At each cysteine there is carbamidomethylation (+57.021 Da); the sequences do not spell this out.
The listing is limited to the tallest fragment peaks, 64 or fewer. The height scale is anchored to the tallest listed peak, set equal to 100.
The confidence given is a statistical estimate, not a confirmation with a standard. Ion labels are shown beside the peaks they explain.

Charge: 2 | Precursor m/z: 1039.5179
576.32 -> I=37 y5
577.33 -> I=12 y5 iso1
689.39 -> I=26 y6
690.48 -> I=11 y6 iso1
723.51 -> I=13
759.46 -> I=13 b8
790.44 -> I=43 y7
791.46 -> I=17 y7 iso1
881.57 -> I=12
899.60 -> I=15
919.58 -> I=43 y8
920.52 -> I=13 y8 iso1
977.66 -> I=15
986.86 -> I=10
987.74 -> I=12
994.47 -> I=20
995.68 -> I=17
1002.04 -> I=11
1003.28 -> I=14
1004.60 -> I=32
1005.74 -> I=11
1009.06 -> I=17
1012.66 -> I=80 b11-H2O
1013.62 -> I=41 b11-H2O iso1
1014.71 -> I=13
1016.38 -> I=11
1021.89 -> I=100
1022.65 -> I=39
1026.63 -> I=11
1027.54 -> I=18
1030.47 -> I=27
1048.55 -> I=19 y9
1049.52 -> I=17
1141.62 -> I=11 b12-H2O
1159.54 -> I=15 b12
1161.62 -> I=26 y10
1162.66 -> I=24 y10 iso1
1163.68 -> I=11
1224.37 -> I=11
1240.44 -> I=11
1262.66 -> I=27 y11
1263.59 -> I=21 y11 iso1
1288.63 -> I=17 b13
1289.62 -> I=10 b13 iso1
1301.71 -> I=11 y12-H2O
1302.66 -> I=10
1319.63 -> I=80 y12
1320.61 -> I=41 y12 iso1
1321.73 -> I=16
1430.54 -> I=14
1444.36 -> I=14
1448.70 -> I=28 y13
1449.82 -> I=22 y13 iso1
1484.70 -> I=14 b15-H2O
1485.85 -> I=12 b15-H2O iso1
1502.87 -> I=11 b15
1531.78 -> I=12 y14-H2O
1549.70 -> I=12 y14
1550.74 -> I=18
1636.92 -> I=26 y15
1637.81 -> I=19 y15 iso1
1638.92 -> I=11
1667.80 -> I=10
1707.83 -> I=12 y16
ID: LSAVASTEGTIEETLNEASR
Reliability: 99%
Mods: none; Elemental formula: C85H144N24O36; Theoretical neutral mass: 2077.0175 Da; Mass error: +1.8 ppm; Explained intensity: 59%; Bond coverage: 12 of 19; Protein match: Reticulon-4 (Rtn4, Q99P72); Residues: 239-258; Species: Mus musculus; Neutral mass: 2077.021 Da; Termini: one end was not made by the enzyme; Order not fixed by the main ion series: L1-V4, N16-R20

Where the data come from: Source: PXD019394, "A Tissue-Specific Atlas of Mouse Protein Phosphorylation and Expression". Taxon: Mus musculus. Sample conditions: run type: fraction series; material: brain; extract: whole proteome, in-gel tryptic digest; fraction: 3. The digest was prepared with trypsin. Run on LTQ Orbitrap, fragmented with CID. Fragment tolerance: 0.5 m/z.